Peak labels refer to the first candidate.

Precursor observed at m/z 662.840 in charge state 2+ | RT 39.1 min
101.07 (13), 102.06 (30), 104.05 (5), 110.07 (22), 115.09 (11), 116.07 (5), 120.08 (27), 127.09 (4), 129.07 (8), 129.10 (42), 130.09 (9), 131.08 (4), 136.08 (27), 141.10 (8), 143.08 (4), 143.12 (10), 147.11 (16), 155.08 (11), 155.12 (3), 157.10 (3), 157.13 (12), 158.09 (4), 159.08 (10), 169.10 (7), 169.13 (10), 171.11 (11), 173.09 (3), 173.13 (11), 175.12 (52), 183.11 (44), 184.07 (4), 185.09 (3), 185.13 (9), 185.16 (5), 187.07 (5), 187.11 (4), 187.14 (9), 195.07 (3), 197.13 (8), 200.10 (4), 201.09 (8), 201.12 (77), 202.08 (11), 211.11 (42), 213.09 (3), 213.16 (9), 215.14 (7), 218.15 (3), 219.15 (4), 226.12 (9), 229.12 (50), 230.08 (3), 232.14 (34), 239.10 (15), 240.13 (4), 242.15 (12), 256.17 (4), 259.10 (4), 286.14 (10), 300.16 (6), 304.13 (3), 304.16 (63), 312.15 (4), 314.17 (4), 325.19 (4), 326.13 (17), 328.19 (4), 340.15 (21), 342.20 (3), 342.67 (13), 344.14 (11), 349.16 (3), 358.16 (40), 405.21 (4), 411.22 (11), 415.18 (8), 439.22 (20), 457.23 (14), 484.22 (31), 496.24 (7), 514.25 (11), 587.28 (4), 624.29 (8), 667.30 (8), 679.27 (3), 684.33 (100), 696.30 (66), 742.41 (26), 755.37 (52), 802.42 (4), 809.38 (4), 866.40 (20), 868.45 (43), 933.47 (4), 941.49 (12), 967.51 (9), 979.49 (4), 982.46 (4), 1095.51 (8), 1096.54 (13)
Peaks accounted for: [(102.06, "a1"), (141.10, "internal-AP-28"), (157.13, "internal-LA-28"), (158.09, "y1-17"), (159.08, "internal-AD-28"), (169.10, "internal-AP"), (175.12, "y1"), (185.13, "internal-LA"), (185.16, "internal-VL-28"), (187.07, "internal-AD"), (201.12, "a2"), (211.11, "b2-18"), (213.16, "internal-VL"), (229.12, "b2"), (304.16, "y2"), (328.19, "internal-VEV"), (340.15, "b3-18"), (342.20, "internal-EVL"), (342.67, "y6^2+"), (358.16, "b3"), (439.22, "b4-18"), (457.23, "b4"), (587.28, "y5"), (667.30, "y6-17"), (684.33, "y6"), (755.37, "y7"), (868.45, "y8"), (967.51, "y9")]
Sequences that fit:
1) EVEVLAPPADER (99%)
Theoretical neutral mass: 1323.6670 Da; Explained intensity: 48%; Cleavages seen: 8 of 11; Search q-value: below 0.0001; Protein: AD domain-containing protein (PANT1444_LOCUS9150, A0A7S0HMG9); Precursor neutral mass: 1323.665 Da; Order taken from the database: E1-V2, P8-D10

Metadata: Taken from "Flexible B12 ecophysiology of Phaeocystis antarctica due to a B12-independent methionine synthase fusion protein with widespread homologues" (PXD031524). The specimen is from Phaeocystis antarctica. The peptides result from digestion with trypsin. Instrument of acquisition: Q Exactive.